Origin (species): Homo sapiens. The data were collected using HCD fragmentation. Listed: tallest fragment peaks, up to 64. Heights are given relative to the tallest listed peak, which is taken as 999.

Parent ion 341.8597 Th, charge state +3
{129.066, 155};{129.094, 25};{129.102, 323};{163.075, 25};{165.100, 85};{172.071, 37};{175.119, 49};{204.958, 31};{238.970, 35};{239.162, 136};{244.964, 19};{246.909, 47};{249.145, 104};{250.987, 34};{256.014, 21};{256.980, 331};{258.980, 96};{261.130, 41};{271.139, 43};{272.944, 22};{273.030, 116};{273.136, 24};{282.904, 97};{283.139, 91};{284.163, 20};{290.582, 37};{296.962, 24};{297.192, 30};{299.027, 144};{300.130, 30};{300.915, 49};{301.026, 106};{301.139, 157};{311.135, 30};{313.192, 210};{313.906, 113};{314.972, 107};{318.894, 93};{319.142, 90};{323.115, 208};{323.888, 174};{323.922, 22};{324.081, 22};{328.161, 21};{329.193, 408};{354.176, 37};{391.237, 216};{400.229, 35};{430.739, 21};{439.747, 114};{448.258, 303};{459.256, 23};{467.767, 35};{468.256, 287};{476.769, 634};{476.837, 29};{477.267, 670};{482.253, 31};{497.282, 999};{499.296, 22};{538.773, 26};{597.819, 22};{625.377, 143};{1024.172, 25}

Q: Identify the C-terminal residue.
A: Arginine (R).

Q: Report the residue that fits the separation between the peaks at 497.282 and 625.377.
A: Spacing 128.095 -> lysine (K), residue mass 128.095.

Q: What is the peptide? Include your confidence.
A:
  AGNGVKPAPGR - very strong, 99%

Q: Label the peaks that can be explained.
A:
497.282 y5
477.267 y10++ 13C
476.769 y10++
329.193 y3
448.258 y9++
468.256 y10-NH3++
391.237 y8++
313.192 y6++
129.066 b2
625.377 y6
439.747 y9-NH3++
249.145 y5++
165.100 y3++
175.119 y1
271.139 int NGV
172.071 int GN
400.229 y4
300.130 b4
297.192 int KPA
328.161 int GNGV

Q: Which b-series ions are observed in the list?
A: b2 and b4.

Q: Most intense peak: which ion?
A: The peak at m/z 497.282 belongs to y5, i.e. the last 5 residues (PAPGR), charge 1+.